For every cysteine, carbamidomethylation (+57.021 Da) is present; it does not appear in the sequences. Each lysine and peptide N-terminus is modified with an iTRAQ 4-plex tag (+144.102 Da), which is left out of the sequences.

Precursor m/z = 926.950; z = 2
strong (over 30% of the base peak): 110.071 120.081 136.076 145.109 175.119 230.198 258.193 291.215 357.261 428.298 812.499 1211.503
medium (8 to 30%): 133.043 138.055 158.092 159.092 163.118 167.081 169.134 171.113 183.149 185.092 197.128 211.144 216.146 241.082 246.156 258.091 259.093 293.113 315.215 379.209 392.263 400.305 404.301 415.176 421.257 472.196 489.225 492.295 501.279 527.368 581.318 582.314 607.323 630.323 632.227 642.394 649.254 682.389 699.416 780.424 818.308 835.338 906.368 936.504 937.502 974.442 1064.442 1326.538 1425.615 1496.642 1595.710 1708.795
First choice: LVAVDFSAAWCGPCR [almost certain, 99%]
Elemental formula: C79[13C]3H125N22[15N]O22S2
Monoisotopic mass: 1851.8882 Da
Matched intensity: 54%
Cleavages seen: 11 of 14
Source protein: Thioredoxin domain-containing protein 2 (Txndc2, Q6P902)
Protein positions: 432-446
Measured neutral mass: 1851.885 Da
Residues the ladder does not order: S7-A8, G12-C14
Peak annotations: 175.119 [y1], 489.225 [y4], 649.254 [y5], 835.338 [y6], 906.368 [y7], 1064.442 [y9], 1211.503 [y10], 1326.538 [y11], 1425.615 [y12], 1496.642 [y13], 1595.710 [y14], 258.193 [b1], 357.261 [b2], 428.298 [b3], 527.368 [b4], 642.394 [b5], 158.092 [y1-NH3], 415.176 [y3-NH3], 472.196 [y4-NH3], 632.227 [y5-NH3], 818.308 [y6-NH3], 230.198 [a1], 400.305 [a3], 171.113 [int. VA], 258.091 [int. PC], 120.081 [imm. F], 133.043 [imm. C(cam)], 159.092 [imm. W], 145.109 [whole tag]

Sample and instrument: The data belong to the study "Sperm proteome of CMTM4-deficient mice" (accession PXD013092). organism=Mus musculus. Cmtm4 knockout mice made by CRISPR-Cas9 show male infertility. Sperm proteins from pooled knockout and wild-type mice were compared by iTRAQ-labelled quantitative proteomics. Conditions of this sample: material: sperm; itraq mix: Cmtm4 knockout and wild type. Proteins were subjected to digestion with trypsin. The mass spectrometer was Q Exactive.